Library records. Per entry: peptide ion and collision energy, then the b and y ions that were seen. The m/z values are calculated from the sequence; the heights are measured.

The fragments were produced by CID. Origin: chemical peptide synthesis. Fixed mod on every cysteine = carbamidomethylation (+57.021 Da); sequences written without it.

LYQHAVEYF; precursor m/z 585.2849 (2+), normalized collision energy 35
166.086 <70> [y1]
277.155 <50> [b2]
329.150 <569> [y2]
405.213 <70> [b3]
421.214 <70> [b7^2]
458.192 <140> [y3]
502.745 <999> [b8^2]
528.743 <20> [y8^2]
542.272 <40> [b4]
557.261 <90> [y4]
613.309 <60> [b5]
712.378 <539> [b6]
765.357 <90> [y6]
841.420 <889> [b7]
893.415 <60> [y7]
1004.484 <649> [b8]

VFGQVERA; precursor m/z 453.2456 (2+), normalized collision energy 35
246.156 <60> [y2]
247.144 <310> [b2]
304.166 <40> [b3]
330.177 <40> [y6^2]
375.199 <180> [y3]
403.711 <210> [y7^2]
408.722 <220> [b7^2]
432.224 <100> [b4]
474.267 <210> [y4]
531.293 <80> [b5]
602.326 <60> [y5]
659.347 <999> [y6]
660.335 <290> [b6]
806.416 <60> [y7]

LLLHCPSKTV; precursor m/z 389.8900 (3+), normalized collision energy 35
227.175 <120> [b2]
319.178 <20> [b5^2]
340.259 <20> [b3]
346.176 <30> [y6^2]
414.705 <30> [y7^2]
471.247 <999> [y8^2]
527.789 <120> [y9^2]
531.314 <30> [y5]
691.344 <20> [y6]

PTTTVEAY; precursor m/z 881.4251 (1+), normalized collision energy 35
300.155 <30> [b3]
382.161 <20> [y3]
401.203 <110> [b4]
481.229 <20> [y4]
500.271 <280> [b5]
582.277 <30> [y5]
629.314 <629> [b6]
683.325 <80> [y6]
700.351 <999> [b7]
784.372 <10> [y7]

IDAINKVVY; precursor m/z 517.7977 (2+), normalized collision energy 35
182.081 <410> [y1]
229.118 <120> [b2]
281.150 <240> [y2]
300.155 <90> [b3]
368.224 <20> [y6^2]
377.727 <40> [b7^2]
380.218 <10> [y3]
413.239 <200> [b4]
427.261 <240> [b8^2]
461.256 <40> [y8^2]
508.313 <120> [y4]
527.282 <20> [b5]
622.356 <200> [y5]
655.377 <40> [b6]
735.440 <70> [y6]
754.446 <410> [b7]
806.477 <220> [y7]
853.514 <999> [b8]
921.504 <30> [y8]

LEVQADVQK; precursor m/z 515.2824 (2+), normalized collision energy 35
243.134 <509> [b2]
275.171 <30> [y2]
342.202 <120> [b3]
374.240 <60> [y3]
394.219 <390> [y7^2]
458.740 <20> [y8^2]
470.261 <80> [b4]
489.267 <160> [y4]
541.298 <70> [b5]
560.304 <350> [y5]
656.325 <100> [b6]
688.362 <450> [y6]
755.393 <50> [b7]
787.431 <999> [y7]
883.452 <100> [b8]
916.473 <50> [y8]

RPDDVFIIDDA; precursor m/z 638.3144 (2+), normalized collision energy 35
205.082 <40> [y2]
320.109 <170> [y3]
369.188 <20> [b3]
422.222 <90> [b7^2]
433.193 <380> [y4]
478.764 <280> [b8^2]
484.215 <20> [b4]
536.277 <210> [b9^2]
546.277 <220> [y5]
583.283 <170> [b5]
593.791 <999> [b10^2]
693.345 <100> [y6]
730.352 <230> [b6]
792.414 <10> [y7]
843.436 <869> [b7]
907.441 <10> [y8]
956.520 <689> [b8]
1071.547 <160> [b9]
1119.520 <10> [y10]

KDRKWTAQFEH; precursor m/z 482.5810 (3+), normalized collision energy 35
156.077 <160> [y1]
244.129 <40> [b2]
264.666 <10> [b4^2]
285.119 <30> [y2]
357.706 <60> [b5^2]
366.669 <10> [y6^2]
400.230 <60> [b3]
408.230 <130> [b6^2]
432.188 <110> [y3]
443.748 <250> [b7^2]
459.709 <70> [y7^2]
507.778 <50> [b8^2]
523.756 <10> [y8^2]
528.325 <50> [b4]
560.246 <50> [y4]
581.312 <90> [b9^2]
601.807 <320> [y9^2]
631.283 <130> [y5]
645.833 <999> [b10^2]
659.320 <440> [y10^2]
714.405 <30> [b5]
732.331 <80> [y6]
886.489 <10> [b7]
918.410 <20> [y7]